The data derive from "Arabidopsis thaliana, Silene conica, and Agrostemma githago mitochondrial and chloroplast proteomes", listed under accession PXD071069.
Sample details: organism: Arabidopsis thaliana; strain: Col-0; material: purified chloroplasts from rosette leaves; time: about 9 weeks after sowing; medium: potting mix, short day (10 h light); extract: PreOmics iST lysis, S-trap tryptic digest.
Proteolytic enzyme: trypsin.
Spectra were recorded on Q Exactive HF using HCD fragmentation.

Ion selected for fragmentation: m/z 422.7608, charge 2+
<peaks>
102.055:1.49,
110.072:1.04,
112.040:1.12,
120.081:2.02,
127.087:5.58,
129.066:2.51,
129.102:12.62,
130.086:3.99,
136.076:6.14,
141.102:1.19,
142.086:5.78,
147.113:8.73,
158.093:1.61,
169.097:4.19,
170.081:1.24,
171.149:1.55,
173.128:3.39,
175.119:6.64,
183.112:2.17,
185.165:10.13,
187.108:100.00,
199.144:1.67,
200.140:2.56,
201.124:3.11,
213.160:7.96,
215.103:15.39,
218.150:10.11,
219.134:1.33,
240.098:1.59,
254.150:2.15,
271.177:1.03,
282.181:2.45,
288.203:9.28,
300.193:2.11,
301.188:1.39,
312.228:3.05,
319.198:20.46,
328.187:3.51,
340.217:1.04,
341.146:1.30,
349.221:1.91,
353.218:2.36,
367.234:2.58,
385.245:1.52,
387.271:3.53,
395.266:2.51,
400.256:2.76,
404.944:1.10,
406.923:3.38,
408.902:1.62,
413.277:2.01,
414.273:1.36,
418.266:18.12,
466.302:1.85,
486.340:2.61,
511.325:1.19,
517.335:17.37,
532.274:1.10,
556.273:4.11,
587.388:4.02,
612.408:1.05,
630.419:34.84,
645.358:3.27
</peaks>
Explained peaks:
| m/z | ion |
|---|---|
| 129.102 | y1-H2O+ |
| 130.086 | y1-NH3+ |
| 147.113 | y1+ |
| 171.149 | internal VV-CO |
| 185.165 | internal VL-CO |
| 187.108 | a2+ |
| 199.144 | internal VV |
| 200.140 | y2-H2O+ |
| 201.124 | y2-NH3+ |
| 213.160 | internal VL |
| 215.103 | b2+ |
| 218.150 | y2+ |
| 300.193 | a3+ |
| 301.188 | y3-H2O+ |
| 312.228 | internal VLV |
| 319.198 | y3+ |
| 328.187 | b3+ |
| 400.256 | y4-H2O+ |
| 413.277 | internal LVVT |
| 418.266 | y4+ |
| 517.335 | y5+ |
| 612.408 | y6-H2O+ |
| 630.419 | y6+ |
Sequences that fit:
  DVLVVTAK [0.99]
Modified residues: none; Precursor mass error: +0.6 ppm; Intensity explained: 73%; Backbone bonds with an ion: 6 of 7; Measured neutral mass: 843.507 Da; Residues whose order the peaks leave open: D1-V2